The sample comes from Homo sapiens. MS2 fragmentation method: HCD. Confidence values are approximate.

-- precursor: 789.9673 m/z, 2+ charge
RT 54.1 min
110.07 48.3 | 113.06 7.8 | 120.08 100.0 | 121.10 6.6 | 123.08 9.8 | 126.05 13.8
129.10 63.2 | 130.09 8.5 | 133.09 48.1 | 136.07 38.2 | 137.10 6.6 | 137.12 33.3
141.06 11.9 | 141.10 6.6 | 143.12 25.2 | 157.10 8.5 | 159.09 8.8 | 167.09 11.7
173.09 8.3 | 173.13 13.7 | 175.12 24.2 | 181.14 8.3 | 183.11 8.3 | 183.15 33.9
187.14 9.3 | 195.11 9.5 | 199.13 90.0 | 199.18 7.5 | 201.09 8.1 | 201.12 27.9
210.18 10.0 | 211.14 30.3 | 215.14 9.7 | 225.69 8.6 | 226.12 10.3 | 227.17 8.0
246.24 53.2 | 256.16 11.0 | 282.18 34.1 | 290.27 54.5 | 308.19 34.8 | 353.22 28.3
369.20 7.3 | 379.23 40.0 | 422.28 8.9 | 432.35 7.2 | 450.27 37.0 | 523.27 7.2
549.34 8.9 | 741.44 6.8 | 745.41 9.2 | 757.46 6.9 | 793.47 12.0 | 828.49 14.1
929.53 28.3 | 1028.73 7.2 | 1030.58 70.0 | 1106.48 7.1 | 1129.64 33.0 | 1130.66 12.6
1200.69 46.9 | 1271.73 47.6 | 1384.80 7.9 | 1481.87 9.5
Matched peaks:
y1: 175.12
b2: 195.11
internal LAA: 256.16
internal PLA: 282.18
b3: 308.19
internal PLAA: 353.22
b4: 379.23
b5: 450.27
b6: 549.34
y14(2+): 741.44
y6: 757.46
y7: 828.49
y8: 929.53
y9: 1030.58
y10: 1129.64
y11: 1200.69
y12: 1271.73
y13: 1384.80
y14: 1481.87
ID: PPLAAVTTAVQELLR [high, 99%]
PTMs: none
Molecular formula: C71H123N19O21
Calculated monoisotopic mass: 1577.9141 Da
Protein: Superkiller complex protein 2 (SKIC2, Q15477)
Protein's organism: Homo sapiens
Order not fixed by the main ion series: V10-L14